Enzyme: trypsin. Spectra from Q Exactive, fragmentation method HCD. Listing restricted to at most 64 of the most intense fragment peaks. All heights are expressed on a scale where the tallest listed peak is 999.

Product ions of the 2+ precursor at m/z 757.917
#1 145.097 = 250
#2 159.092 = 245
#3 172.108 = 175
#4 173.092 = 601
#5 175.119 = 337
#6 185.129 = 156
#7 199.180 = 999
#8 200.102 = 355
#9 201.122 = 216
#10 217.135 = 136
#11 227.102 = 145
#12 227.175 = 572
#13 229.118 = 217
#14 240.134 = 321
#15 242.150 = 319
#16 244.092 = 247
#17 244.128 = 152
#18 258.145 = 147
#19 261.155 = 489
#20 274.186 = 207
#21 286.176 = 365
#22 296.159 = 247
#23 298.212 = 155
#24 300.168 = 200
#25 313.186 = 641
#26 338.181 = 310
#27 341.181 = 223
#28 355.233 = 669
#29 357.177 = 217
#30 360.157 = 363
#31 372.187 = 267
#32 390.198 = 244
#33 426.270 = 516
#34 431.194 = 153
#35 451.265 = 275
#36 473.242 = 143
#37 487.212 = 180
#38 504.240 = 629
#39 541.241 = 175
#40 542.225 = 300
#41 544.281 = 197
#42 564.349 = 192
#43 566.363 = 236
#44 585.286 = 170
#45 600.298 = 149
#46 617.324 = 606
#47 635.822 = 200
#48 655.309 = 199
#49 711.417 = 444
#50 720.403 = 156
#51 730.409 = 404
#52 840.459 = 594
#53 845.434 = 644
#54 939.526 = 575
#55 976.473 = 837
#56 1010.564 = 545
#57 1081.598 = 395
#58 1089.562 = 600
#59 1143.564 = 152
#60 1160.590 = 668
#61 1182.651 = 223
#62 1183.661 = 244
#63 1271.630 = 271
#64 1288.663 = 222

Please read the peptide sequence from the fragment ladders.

The 2+ precursor ion, m/z 757.917, has neutral mass 1513.819 Da.

y ladder as read from the C-terminus, with water plus a proton (19.018) as the base:
y2 261.155: +242.137 = a gap, perhaps E + L/I, or K + N
y3 390.198: +129.043 = E
y4 504.240: +114.042 = N
y5 617.324: +113.084 = L/I
y6 730.409: +113.085 = L/I
y7 845.434: +115.025 = D
y8 976.473: +131.039 = M
y9 1089.562: +113.089 = L/I
y10 1160.590: +71.028 = A
y11 1288.663: +128.073 = Q
MH+ - last y ion: 226.16 = maybe L/I + L/I

The b ions, taken from the N-terminus, build up from a proton (1.007):
b2 227.175: +226.168 = maybe L/I + L/I
b3 355.233: +128.058 = Q
b4 426.270: +71.037 = A

That gives [gap 226.168]QALMDLLNE[gap 242.137]; these steps do not settle the rest. Any L could be I.

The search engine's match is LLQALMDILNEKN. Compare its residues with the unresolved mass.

LL weighs 226.168, for the gap of 226.168.
KN weighs 242.138, for the gap of 242.137.
Its calculated mass is 1513.817 Da, and the precursor gives 1513.819.

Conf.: firm, 99%
Peak assignments:
m/z 172.108: internal QA-CO
m/z 185.129: internal AL
m/z 199.180: a2
m/z 200.102: internal QA
m/z 201.122: internal DI-CO
m/z 227.175: b2
m/z 229.118: internal DI
m/z 240.134: internal EK-H2O
m/z 242.150: internal LQ
m/z 244.092: internal NE
m/z 244.128: y2-NH3
m/z 258.145: internal EK
m/z 261.155: y2
m/z 313.186: internal LQA
m/z 355.233: b3
m/z 357.177: internal LNE
m/z 360.157: internal LMD
m/z 372.187: y3-H2O
m/z 390.198: y3
m/z 426.270: b4
m/z 431.194: internal ALMD
m/z 473.242: internal LMDI
m/z 487.212: y4-NH3
m/z 504.240: y4
m/z 600.298: y5-NH3
m/z 617.324: y5
m/z 635.822: y11-H2O++
m/z 730.409: y6
m/z 845.434: y7
m/z 976.473: y8
m/z 1089.562: y9
m/z 1143.564: y10-NH3
m/z 1160.590: y10
m/z 1271.630: y11-NH3
m/z 1288.663: y11